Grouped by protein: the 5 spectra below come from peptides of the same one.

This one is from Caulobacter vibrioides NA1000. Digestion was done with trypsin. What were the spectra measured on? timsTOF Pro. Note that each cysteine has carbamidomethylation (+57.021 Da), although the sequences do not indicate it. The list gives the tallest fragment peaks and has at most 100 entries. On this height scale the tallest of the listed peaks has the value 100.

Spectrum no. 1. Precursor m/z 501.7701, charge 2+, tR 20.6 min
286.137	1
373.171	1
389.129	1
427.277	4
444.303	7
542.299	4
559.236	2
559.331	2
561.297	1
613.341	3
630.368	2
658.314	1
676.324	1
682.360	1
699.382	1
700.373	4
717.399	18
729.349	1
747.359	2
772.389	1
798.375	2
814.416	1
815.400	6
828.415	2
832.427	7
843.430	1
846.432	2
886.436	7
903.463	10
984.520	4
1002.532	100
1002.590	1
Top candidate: VADSADLRR
ID confidence: confident, 99%
Alternative assignments: none in contention
Matched peaks: 286.14 [b3], 373.17 [b4], 389.13 [int. DSAD], 427.28 [y3-NH3], 444.30 [y3], 542.30 [y4-NH3], 559.24 [b6], 559.33 [y4], 613.34 [y5-NH3], 630.37 [y5], 699.38 [y6-H2O], 700.37 [y6-NH3], 717.40 [y6], 814.42 [y7-H2O], 815.40 [y7-NH3], 828.42 [b8], 832.43 [y7], 886.44 [y8-NH3], 903.46 [y8], 1002.53 [precursor]

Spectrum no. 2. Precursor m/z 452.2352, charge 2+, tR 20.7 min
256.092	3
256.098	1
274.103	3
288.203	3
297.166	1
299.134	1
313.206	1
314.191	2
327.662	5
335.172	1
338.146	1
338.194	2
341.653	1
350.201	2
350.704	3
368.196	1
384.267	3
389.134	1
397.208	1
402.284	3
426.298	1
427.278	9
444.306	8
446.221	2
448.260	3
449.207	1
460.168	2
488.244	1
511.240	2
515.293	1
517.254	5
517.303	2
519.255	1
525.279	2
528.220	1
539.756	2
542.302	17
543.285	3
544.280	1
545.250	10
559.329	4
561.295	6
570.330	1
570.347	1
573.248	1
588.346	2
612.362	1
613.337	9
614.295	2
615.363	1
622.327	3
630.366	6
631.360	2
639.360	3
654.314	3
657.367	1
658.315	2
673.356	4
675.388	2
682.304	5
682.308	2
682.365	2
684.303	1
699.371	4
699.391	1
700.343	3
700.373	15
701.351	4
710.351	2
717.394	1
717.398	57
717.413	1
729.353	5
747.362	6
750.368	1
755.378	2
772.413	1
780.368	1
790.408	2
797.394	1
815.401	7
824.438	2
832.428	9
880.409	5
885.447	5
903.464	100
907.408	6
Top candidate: ADSADLRR
ID confidence: confident, 99%
Alternative assignments: none in contention
Matched peaks: 256.09 [b3-H2O], 274.10 [b3], 314.19 [y2-NH3], 350.20 [y6-H2O++], 427.28 [y3-NH3], 444.31 [y3], 460.17 [b5], 542.30 [y4-NH3], 559.33 [y4], 573.25 [b6], 612.36 [y5-H2O], 613.34 [y5-NH3], 630.37 [y5], 699.39 [y6-H2O], 700.37 [y6-NH3], 717.40 [y6], 729.35 [b7], 815.40 [y7-NH3], 832.43 [y7], 903.46 [precursor]

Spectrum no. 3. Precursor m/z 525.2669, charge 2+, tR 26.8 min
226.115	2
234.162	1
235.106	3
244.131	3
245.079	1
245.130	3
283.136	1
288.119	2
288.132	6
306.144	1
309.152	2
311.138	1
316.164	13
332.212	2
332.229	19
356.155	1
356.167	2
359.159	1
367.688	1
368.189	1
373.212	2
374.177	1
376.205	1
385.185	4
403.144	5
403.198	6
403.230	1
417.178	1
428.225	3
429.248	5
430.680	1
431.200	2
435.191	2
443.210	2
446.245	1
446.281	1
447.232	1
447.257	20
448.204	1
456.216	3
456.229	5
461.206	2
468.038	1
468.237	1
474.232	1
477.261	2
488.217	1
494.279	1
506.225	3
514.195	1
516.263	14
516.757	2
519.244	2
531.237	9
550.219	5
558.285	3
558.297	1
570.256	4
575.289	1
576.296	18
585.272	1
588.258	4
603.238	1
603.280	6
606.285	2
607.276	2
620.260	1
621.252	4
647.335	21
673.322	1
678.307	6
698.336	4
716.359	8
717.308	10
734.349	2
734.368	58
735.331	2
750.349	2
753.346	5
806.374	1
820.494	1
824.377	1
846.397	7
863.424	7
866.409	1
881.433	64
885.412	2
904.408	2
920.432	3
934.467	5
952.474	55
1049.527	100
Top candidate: PAFSAEDKGK
ID confidence: confident, 99%
Alternative assignments: none in contention
Matched peaks: 235.11 [int. FS], 244.13 [int. DK], 288.12 [int. SAE], 288.13 [int. AFS-H2O], 306.14 [int. AFS], 316.16 [b3], 332.23 [y3], 367.69 [y7++], 385.19 [b4-H2O], 403.14 [int. SAED], 403.20 [b4], 429.25 [y4-H2O], 443.21 [b9-H2O++], 447.26 [y4], 456.23 [b5-H2O], 474.23 [b5], 516.26 [precursor-H2O++], 516.76 [precursor-NH3++], 558.29 [y5-H2O], 576.30 [y5], 585.27 [b6-H2O], 603.28 [b6], 647.34 [y6], 716.36 [y7-H2O], 734.37 [y7], 846.40 [b8], 863.42 [y8-H2O], 881.43 [y8], 885.41 [b9-H2O], 934.47 [y9-H2O], 952.47 [y9], 1049.53 [precursor]

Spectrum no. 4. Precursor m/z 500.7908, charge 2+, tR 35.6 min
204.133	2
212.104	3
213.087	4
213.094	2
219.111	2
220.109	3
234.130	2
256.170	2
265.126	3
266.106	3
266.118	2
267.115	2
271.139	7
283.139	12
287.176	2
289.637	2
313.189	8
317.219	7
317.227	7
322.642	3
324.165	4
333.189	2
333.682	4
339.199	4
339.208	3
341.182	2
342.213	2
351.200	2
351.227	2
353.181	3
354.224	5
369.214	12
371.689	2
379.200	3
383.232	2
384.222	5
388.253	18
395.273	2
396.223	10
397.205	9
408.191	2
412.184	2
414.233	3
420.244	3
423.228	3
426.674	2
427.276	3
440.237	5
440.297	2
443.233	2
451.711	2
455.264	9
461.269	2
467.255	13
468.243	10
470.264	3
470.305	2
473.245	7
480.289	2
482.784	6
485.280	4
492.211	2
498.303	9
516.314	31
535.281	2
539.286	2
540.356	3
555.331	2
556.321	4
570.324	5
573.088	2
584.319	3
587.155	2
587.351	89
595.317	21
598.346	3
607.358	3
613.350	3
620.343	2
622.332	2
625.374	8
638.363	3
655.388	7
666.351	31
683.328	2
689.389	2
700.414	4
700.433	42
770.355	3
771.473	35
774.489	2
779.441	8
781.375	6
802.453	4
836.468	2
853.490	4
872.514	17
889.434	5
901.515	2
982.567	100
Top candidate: QTALAQALGK
ID confidence: confident, 99%
Alternative assignments: none in contention
Matched peaks: 204.13 [y2], 212.10 [b2-H2O], 213.09 [b2-NH3], 271.14 [int. AQA], 283.14 [b3-H2O], 313.19 [int. LAQ], 317.22 [y3], 342.21 [y7-NH3++], 384.22 [int. ALAQ], 388.25 [y4], 396.22 [b4-H2O], 397.21 [b4-NH3], 414.23 [b4], 467.26 [b5-H2O], 468.24 [b5-NH3], 485.28 [b5], 516.31 [y5], 570.32 [y6-NH3], 587.35 [y6], 595.32 [b6-H2O], 666.35 [b7-H2O], 700.43 [y7], 771.47 [y8], 779.44 [b8-H2O], 836.47 [b9-H2O], 872.51 [y9]

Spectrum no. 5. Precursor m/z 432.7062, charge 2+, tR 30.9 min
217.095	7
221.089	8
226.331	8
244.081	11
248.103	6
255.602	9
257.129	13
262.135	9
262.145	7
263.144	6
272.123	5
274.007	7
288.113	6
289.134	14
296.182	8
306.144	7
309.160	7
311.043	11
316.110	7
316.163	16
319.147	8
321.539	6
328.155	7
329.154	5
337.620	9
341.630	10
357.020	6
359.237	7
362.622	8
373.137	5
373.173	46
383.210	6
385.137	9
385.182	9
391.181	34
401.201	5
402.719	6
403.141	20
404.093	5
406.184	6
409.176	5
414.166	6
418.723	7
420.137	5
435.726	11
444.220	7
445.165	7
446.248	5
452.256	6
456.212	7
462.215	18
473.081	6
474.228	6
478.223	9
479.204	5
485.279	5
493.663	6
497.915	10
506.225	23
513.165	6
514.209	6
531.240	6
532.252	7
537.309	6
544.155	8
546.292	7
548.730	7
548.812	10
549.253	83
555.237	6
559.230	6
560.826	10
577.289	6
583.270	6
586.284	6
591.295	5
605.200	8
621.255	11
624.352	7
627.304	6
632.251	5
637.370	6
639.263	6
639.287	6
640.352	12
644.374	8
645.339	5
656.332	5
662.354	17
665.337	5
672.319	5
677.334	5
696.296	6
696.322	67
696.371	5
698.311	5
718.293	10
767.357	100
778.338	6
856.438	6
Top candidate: PAFSAEDK
ID confidence: confident, 99%
Alternative assignments: none in contention
Matched peaks: 262.14 [y2], 306.14 [int. AFS], 316.11 [int. AED], 316.16 [b3], 373.17 [y3-H2O], 385.18 [b4-H2O], 391.18 [y3], 403.14 [int. SAED], 462.22 [y4], 474.23 [b5], 531.24 [y5-H2O], 549.25 [y5], 696.32 [y6], 718.29 [b7], 767.36 [y7]

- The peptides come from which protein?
  ATP synthase subunit delta (atpH, B8H5I3).

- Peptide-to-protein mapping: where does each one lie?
  VADSADLRR (42-50), ADSADLRR (43-50), PAFSAEDK (55-62), PAFSAEDKGK (55-64), QTALAQALGK (132-141).

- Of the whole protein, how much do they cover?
  The peptides cover 29 of the 184 residues, i.e. 16%.